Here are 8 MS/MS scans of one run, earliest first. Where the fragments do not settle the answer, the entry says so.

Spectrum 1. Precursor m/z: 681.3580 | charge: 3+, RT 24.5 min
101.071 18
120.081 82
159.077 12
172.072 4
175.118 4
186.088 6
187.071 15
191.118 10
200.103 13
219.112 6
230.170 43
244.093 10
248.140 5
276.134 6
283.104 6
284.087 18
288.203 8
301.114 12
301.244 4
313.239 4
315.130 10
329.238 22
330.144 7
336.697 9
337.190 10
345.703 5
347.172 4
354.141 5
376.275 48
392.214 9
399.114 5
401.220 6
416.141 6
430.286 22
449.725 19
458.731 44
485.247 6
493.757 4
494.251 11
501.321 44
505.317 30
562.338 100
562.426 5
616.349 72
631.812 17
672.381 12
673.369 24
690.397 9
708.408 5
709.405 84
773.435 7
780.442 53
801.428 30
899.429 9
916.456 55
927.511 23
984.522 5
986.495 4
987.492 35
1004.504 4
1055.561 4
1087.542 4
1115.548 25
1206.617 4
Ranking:
#1 [+229.1629]-VTAN[+0.9840]GQDAQFAFGEK[+229.1629] (0.99)
Explained peaks:
101.071 18 imm Q
120.081 82 imm F
159.077 12 internal AN[+0.9840]-CO
172.072 4 ?
175.118 4 ?
186.088 6 internal GQ
187.071 15 internal AN[+0.9840]
191.118 10 internal FA-CO
200.103 13 internal AQ
219.112 6 internal FA
230.170 43 tag ion
244.093 10 internal QD
248.140 5 internal QF-CO
276.134 6 internal QF
283.104 6 ?
284.087 18 ?
288.203 8 ?
301.114 12 internal N[+0.9840]GQ
301.244 4 a1
313.239 4 ?
315.130 10 internal QDA
329.238 22 b1
330.144 7 ?
336.697 9 ?
337.190 10 ?
345.703 5 ?
347.172 4 internal AQF
354.141 5 ?
376.275 48 y1
392.214 9 ?
399.114 5 ?
401.220 6 ?
416.141 6 internal N[+0.9840]GQD
430.286 22 b2
449.725 19 ?
458.731 44 ?
485.247 6 ?
493.757 4 ?
494.251 11 ?
501.321 44 b3
505.317 30 y2
562.338 100 y3
562.426 5 ?
616.349 72 b4
631.812 17 ?
672.381 12 ?
673.369 24 b5
690.397 9 ?
708.408 5 ?
709.405 84 y4
773.435 7 a6
780.442 53 y5
801.428 30 b6
899.429 9 b7-NH3
916.456 55 b7
927.511 23 y6
984.522 5 ?
986.495 4 ?
987.492 35 b8
1004.504 4 ?
1055.561 4 y7
1087.542 4 ?
1115.548 25 b9
1206.617 4 ?

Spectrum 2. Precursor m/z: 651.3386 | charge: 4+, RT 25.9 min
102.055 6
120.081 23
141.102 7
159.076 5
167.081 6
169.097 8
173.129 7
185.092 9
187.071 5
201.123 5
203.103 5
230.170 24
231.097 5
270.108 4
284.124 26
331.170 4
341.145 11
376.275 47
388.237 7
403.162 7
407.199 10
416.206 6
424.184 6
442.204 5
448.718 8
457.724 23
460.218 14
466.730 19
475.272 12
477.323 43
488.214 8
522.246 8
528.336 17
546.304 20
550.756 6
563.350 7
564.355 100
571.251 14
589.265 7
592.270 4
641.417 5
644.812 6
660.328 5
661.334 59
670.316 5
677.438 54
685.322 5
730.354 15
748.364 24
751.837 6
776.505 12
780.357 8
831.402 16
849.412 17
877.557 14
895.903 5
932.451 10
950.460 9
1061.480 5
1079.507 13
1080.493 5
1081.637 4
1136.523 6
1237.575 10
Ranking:
#1 [+229.1629]-SASADSTTEGTPADGFTVLSTK[+229.1629] via the M+1 peak (0.99)
Explained peaks:
102.055 6 imm E
120.081 23 imm F
141.102 7 internal PA-CO
159.076 5 internal AS
167.081 6 ?
169.097 8 internal PA
173.129 7 internal TV-CO
185.092 9 internal TT-H2O
187.071 5 internal AD
201.123 5 internal TV
203.103 5 internal TT
230.170 24 tag ion
231.097 5 internal TE
270.108 4 ?
284.124 26 internal PAD
331.170 4 ?
341.145 11 internal PADG
376.275 47 y1
388.237 7 b2
403.162 7 ?
407.199 10 ?
416.206 6 ?
424.184 6 ?
442.204 5 ?
448.718 8 ?
457.724 23 ?
460.218 14 ?
466.730 19 ?
475.272 12 b3
477.323 43 y2
488.214 8 internal PADGF
522.246 8 ?
528.336 17 ?
546.304 20 b4
550.756 6 ?
563.350 7 ?
564.355 100 y3
571.251 14 ?
589.265 7 internal PADGFT
592.270 4 ?
641.417 5 ?
644.812 6 ?
660.328 5 ?
661.334 59 b5
670.316 5 ?
677.438 54 y4
685.322 5 ?
730.354 15 b6-H2O
748.364 24 b6
751.837 6 ?
776.505 12 y5
780.357 8 ?
831.402 16 b7-H2O
849.412 17 b7
877.557 14 y6
895.903 5 ?
932.451 10 b8-H2O
950.460 9 b8
1061.480 5 ?
1079.507 13 b9
1080.493 5 ?
1081.637 4 y8
1136.523 6 b10
1237.575 10 b11

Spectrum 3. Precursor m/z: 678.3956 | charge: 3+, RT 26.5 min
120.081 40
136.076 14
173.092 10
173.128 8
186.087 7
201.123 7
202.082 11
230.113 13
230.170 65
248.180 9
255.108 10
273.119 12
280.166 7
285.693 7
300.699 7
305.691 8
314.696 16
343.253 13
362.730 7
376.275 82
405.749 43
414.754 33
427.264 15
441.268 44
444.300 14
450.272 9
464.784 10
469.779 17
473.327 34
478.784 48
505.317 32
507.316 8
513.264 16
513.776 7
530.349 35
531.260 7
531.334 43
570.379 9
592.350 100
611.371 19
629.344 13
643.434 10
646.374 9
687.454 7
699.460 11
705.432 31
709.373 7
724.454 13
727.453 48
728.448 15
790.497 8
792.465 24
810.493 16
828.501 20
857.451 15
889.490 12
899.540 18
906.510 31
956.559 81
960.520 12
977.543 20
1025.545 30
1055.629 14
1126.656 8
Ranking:
#1 [+229.1629]-ITSPVTAGVANSLSEK[+229.1629] via the M+1 peak (0.99)
Explained peaks:
120.081 40 ?
136.076 14 ?
173.092 10 internal TA
173.128 8 internal VT-CO
186.087 7 internal AN
201.123 7 internal VT
202.082 11 internal NS
230.113 13 internal TAG
230.170 65 tag ion
248.180 9 ?
255.108 10 internal ANS-H2O
273.119 12 internal ANS
280.166 7 ?
285.693 7 ?
300.699 7 ?
305.691 8 ?
314.696 16 ?
343.253 13 b1
362.730 7 ?
376.275 82 y1
405.749 43 ?
414.754 33 ?
427.264 15 ?
441.268 44 ?
444.300 14 b2
450.272 9 ?
464.784 10 ?
469.779 17 ?
473.327 34 ?
478.784 48 ?
505.317 32 y2
507.316 8 ?
513.264 16 ?
513.776 7 ?
530.349 35 ?
531.260 7 ?
531.334 43 b3
570.379 9 ?
592.350 100 y3
611.371 19 ?
629.344 13 ?
643.434 10 ?
646.374 9 ?
687.454 7 ?
699.460 11 a5
705.432 31 y4
709.373 7 ?
724.454 13 ?
727.453 48 b5
728.448 15 ?
790.497 8 ?
792.465 24 y5
810.493 16 b6-H2O
828.501 20 b6
857.451 15 ?
889.490 12 ?
899.540 18 b7
906.510 31 y6
956.559 81 b8
960.520 12 y7-NH3
977.543 20 y7
1025.545 30 ?
1055.629 14 b9
1126.656 8 b10

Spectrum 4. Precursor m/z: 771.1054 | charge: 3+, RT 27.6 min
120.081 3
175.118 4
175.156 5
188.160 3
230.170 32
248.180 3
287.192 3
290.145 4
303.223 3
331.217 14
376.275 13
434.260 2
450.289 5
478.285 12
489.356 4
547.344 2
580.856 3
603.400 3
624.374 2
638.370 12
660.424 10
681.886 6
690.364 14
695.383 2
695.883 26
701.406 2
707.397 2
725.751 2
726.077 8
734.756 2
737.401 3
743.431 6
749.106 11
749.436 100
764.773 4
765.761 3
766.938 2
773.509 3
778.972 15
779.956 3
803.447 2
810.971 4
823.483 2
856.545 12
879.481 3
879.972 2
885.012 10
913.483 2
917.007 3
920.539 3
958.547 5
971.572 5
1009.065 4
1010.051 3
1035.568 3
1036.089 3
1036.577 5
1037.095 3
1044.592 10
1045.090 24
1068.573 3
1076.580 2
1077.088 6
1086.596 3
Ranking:
#1 [+229.1629]-TFPDLK[+229.1629]DDM[+15.9949]LGNLK[+229.1629] via the M+1 peak (0.99)
Explained peaks:
120.081 3 imm F
175.118 4 ?
175.156 5 ?
188.160 3 ?
230.170 32 tag ion
248.180 3 ?
287.192 3 ?
290.145 4 ?
303.223 3 a1
331.217 14 b1
376.275 13 y1
434.260 2 ?
450.289 5 a2
478.285 12 b2
489.356 4 y2
547.344 2 a3
580.856 3 b6 2+
603.400 3 y3
624.374 2 ?
638.370 12 b7 2+
660.424 10 y4
681.886 6 ?
690.364 14 b4
695.383 2 ?
695.883 26 b8 2+
701.406 2 internal DLK[+229.1629]D
707.397 2 ?
725.751 2 ?
726.077 8 ?
734.756 2 ?
737.401 3 ?
743.431 6 ?
749.106 11 ?
749.436 100 parent-CH4SO 3+
764.773 4 parent-H2O 3+
765.761 3 ?
766.938 2 ?
773.509 3 y5
778.972 15 y10-CH4SO 2+
779.956 3 ?
803.447 2 b5
810.971 4 y10 2+
823.483 2 ?
856.545 12 y6-CH4SO
879.481 3 ?
879.972 2 ?
885.012 10 y12-CH4SO 2+
913.483 2 internal PDLK[+229.1629]DD
917.007 3 y12 2+
920.539 3 y6
958.547 5 ?
971.572 5 y7-CH4SO
1009.065 4 ?
1010.051 3 ?
1035.568 3 y7
1036.089 3 ?
1036.577 5 y7 isotope
1037.095 3 ?
1044.592 10 ?
1045.090 24 ?
1068.573 3 ?
1076.580 2 ?
1077.088 6 ?
1086.596 3 y8-CH4SO

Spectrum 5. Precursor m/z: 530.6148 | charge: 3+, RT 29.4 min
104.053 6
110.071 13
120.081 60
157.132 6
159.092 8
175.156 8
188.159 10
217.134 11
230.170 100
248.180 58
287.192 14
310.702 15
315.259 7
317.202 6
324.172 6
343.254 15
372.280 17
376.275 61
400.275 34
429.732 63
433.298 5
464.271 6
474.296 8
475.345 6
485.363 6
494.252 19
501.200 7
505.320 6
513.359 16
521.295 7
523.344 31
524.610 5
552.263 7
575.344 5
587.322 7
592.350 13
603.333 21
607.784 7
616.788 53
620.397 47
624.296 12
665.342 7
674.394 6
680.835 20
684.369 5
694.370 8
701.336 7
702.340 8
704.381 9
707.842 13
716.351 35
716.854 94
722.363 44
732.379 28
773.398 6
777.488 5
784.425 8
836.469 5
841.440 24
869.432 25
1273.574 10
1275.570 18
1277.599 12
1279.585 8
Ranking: unassigned

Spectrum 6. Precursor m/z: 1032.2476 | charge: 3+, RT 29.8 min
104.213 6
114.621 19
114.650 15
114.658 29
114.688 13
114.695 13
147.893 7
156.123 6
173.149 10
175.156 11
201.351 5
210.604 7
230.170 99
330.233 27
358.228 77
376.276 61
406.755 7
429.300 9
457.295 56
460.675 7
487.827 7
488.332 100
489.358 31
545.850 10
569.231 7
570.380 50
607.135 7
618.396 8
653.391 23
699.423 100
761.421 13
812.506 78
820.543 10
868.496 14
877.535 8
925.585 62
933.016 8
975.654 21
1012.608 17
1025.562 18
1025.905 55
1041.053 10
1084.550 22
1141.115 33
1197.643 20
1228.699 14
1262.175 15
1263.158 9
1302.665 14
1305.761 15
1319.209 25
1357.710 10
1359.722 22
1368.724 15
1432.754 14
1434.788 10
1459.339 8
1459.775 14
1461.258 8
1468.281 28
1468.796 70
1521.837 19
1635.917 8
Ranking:
#1 [+229.1629]-QVLEIISSEETLSESQDK[+229.1629]EIK[+229.1629] via the M+2 peak (0.99)
Explained peaks:
104.213 6 ?
114.621 19 ?
114.650 15 ?
114.658 29 ?
114.688 13 ?
114.695 13 ?
147.893 7 ?
156.123 6 ?
173.149 10 ?
175.156 11 ?
201.351 5 ?
210.604 7 ?
230.170 99 tag ion
330.233 27 a1
358.228 77 b1
376.276 61 y1
406.755 7 ?
429.300 9 a2
457.295 56 b2
460.675 7 ?
487.827 7 ?
488.332 100 y4 2+
489.358 31 y2
545.850 10 y5 2+
569.231 7 ?
570.380 50 b3
607.135 7 ?
618.396 8 y3
653.391 23 y7 2+
699.423 100 b4
761.421 13 y9 2+
812.506 78 b5
820.543 10 ?
868.496 14 y11 2+
877.535 8 ?
925.585 62 b6
933.016 8 y12 2+
975.654 21 y4
1012.608 17 b7
1025.562 18 parent-H2O 3+
1025.905 55 parent-NH3 3+
1041.053 10 y14 2+
1084.550 22 y15 2+
1141.115 33 y16 2+
1197.643 20 y17 2+
1228.699 14 b9
1262.175 15 y18 2+
1263.158 9 ?
1302.665 14 b19 2+
1305.761 15 y7
1319.209 25 ?
1357.710 10 ?
1359.722 22 y20-NH3 2+
1368.724 15 ?
1432.754 14 ?
1434.788 10 ?
1459.339 8 ?
1459.775 14 ?
1461.258 8 ?
1468.281 28 ?
1468.796 70 ?
1521.837 19 y9
1635.917 8 ?

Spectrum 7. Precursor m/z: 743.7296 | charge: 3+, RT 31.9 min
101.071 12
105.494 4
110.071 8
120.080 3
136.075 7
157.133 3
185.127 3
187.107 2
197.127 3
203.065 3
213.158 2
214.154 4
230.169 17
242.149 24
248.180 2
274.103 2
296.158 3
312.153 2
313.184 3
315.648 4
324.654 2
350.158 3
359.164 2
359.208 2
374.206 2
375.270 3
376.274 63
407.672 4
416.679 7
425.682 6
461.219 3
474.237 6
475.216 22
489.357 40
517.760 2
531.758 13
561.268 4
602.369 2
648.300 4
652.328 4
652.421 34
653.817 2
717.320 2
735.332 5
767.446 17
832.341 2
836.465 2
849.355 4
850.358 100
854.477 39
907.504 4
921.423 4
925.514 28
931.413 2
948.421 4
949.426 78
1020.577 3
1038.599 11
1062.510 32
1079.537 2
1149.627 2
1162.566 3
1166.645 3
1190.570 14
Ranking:
#1 [+229.1629]-EDSSSDVLQLASDYIK[+229.1629] via the M+1 peak (0.99)
Explained peaks:
101.071 12 imm Q
105.494 4 ?
110.071 8 ?
120.080 3 ?
136.075 7 imm Y
157.133 3 internal LA-CO
185.127 3 internal LA
187.107 2 ?
197.127 3 ?
203.065 3 internal DS
213.158 2 internal VL
214.154 4 internal LQ-CO
230.169 17 tag ion
242.149 24 internal LQ
248.180 2 ?
274.103 2 internal ASD
296.158 3 ?
312.153 2 ?
313.184 3 internal QLA
315.648 4 ?
324.654 2 ?
350.158 3 ?
359.164 2 ?
359.208 2 b1
374.206 2 ?
375.270 3 ?
376.274 63 y1
407.672 4 ?
416.679 7 ?
425.682 6 ?
461.219 3 ?
474.237 6 b2
475.216 22 ?
489.357 40 y2
517.760 2 ?
531.758 13 ?
561.268 4 b3
602.369 2 ?
648.300 4 b4
652.328 4 ?
652.421 34 y3
653.817 2 ?
717.320 2 b5-H2O
735.332 5 b5
767.446 17 y4
832.341 2 b6-H2O
836.465 2 y5-H2O
849.355 4 ?
850.358 100 b6
854.477 39 y5
907.504 4 y6-H2O
921.423 4 ?
925.514 28 y6
931.413 2 b7-H2O
948.421 4 ?
949.426 78 b7
1020.577 3 ?
1038.599 11 y7
1062.510 32 b8
1079.537 2 ?
1149.627 2 y8-NH3
1162.566 3 a9
1166.645 3 y8
1190.570 14 b9

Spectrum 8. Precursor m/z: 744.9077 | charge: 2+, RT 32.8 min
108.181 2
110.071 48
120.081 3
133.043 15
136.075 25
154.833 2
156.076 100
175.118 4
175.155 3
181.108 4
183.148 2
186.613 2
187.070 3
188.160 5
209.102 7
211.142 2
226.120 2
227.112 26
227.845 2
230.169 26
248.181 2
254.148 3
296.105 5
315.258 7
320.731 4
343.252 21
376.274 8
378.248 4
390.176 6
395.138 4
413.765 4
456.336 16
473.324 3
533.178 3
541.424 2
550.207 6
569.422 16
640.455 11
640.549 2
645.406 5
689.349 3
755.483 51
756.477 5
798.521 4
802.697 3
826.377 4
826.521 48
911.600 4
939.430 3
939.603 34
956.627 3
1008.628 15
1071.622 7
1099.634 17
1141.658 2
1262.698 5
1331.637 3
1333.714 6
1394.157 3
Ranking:
#1 [+229.1629]-LLLADALC[+57.0215]YAH (0.99)
Explained peaks:
108.181 2 ?
110.071 48 imm H
120.081 3 ?
133.043 15 imm C(cam)
136.075 25 imm Y
154.833 2 ?
156.076 100 y1
175.118 4 ?
175.155 3 ?
181.108 4 ?
183.148 2 ?
186.613 2 ?
187.070 3 internal AD
188.160 5 ?
209.102 7 y2-H2O
211.142 2 ?
226.120 2 ?
227.112 26 y2
227.845 2 ?
230.169 26 tag ion
248.181 2 ?
254.148 3 ?
296.105 5 ?
315.258 7 a1
320.731 4 ?
343.252 21 b1
376.274 8 ?
378.248 4 ?
390.176 6 y3
395.138 4 internal C[+57.0215]YA
413.765 4 ?
456.336 16 b2
473.324 3 ?
533.178 3 ?
541.424 2 a3
550.207 6 y4
569.422 16 b3
640.455 11 b4
640.549 2 ?
645.406 5 ?
689.349 3 ?
755.483 51 b5
756.477 5 ?
798.521 4 a6
802.697 3 ?
826.377 4 ?
826.521 48 b6
911.600 4 ?
939.430 3 ?
939.603 34 b7
956.627 3 ?
1008.628 15 ?
1071.622 7 ?
1099.634 17 b8
1141.658 2 ?
1262.698 5 b9
1331.637 3 ?
1333.714 6 ?
1394.157 3 ?

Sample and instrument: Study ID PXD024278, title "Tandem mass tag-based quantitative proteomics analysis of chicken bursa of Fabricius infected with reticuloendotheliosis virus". The sample material stems from Gallus gallus. Sample conditions: strain: specific-pathogen-free chicken; material: bursa of Fabricius; fraction: 8. The protein sample was treated with trypsin for digestion. Recorded with HCD fragmentation (instrument: Q Exactive Plus).